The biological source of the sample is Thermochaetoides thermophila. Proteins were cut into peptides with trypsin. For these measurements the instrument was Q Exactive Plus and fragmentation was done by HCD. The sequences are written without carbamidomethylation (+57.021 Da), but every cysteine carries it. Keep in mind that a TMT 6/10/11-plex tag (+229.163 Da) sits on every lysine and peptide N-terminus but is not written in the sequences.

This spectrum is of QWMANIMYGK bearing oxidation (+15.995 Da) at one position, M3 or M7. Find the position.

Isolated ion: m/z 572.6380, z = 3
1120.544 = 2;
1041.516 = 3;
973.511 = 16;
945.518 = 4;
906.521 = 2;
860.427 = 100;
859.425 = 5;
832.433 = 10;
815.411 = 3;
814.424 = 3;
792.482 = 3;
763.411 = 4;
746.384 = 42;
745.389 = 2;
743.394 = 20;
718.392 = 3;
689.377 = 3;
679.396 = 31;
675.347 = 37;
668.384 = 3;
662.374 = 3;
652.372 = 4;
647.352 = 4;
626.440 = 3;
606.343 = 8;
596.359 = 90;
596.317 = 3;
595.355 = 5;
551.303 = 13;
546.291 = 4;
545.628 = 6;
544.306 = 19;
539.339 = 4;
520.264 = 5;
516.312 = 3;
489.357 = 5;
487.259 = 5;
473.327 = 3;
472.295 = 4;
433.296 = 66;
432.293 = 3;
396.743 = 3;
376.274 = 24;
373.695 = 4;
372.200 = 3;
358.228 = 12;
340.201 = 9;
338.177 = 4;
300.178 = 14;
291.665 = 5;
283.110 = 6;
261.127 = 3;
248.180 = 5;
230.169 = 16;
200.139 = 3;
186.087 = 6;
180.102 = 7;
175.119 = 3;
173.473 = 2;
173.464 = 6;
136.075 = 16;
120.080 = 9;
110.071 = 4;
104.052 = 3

M7 fits b3 at 675.347, b4 at 746.384 and b5 at 860.427; the alternative, M3, fails to. Site: M7. Peptide: QWMANIM(ox)YGK.

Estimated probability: 99%
Assigned peaks: b5 (860.427), y3 (596.359), y2 (433.296), b4 (746.384), b3 (675.347), y4-CH4SO (679.396), y1 (376.274), y4 (743.394), b2 (544.306), intact tag (230.169), immonium Y (136.075), b6 (973.511), p-CH4SO 3+ (551.303), b1 (358.228), a5 (832.433), y4-CH4SO 2+ (340.201), int AN (186.087), a6 (945.518), a3 (647.352), y4 2+ (372.200), int IM(ox) (261.127), immonium M (104.052), a2 (516.312), y5-CH4SO (792.482), a4 (718.392), b7 (1120.544), y6-CH4SO (906.521)